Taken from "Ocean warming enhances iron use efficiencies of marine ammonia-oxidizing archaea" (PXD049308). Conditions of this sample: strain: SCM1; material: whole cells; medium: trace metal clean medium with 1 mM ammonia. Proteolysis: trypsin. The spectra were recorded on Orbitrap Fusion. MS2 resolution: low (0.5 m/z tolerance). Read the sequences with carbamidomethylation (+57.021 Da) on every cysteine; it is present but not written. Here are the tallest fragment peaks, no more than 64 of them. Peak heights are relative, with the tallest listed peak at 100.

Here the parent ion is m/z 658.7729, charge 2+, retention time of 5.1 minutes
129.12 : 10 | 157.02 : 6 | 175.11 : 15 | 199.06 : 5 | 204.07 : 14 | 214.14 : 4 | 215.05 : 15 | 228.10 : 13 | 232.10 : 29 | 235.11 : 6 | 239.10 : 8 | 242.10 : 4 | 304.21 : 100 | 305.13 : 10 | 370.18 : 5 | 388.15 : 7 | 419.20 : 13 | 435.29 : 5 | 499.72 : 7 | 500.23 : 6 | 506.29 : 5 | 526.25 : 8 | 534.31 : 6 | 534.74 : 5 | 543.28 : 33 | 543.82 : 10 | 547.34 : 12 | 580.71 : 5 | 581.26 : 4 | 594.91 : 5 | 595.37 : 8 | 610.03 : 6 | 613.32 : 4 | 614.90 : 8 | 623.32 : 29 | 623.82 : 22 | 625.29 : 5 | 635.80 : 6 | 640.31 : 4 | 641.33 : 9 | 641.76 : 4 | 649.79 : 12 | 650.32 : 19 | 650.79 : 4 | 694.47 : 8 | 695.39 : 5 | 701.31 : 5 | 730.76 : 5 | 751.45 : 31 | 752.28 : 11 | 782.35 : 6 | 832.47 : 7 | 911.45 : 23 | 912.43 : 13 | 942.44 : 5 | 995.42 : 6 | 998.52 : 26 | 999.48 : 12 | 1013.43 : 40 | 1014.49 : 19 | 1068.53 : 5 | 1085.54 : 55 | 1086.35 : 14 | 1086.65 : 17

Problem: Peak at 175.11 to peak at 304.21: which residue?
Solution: Gap of 129.10 observed, consistent with residue mass 129.04 for glutamate (E).

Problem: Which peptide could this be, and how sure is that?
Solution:
  ACSSCGFKDER: 99%

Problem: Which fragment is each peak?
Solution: y2 304.21, y9 1085.54, b9 1013.43, y9^2 543.28, y6 751.45, b6 or y10^2 623.32, b2 232.10, y8 998.52, y7 911.45, b9 M+1 1014.49, y1 175.11, b2-NH3 215.05, y9 M+1 1086.35, a2 204.07, y7 M+1 912.43, y3 419.20, y4 547.34, y8 M+1 999.48, parent-H2O^2 649.79, y5 694.47, y8^2 499.72, b4-H2O 388.15, b9-H2O 995.42, y9-NH3 1068.53, b2-H2O 214.14

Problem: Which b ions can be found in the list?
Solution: b2 and b9.

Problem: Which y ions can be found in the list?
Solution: y1, y2, y3, y4, y5, y6, y7, y8 and y9.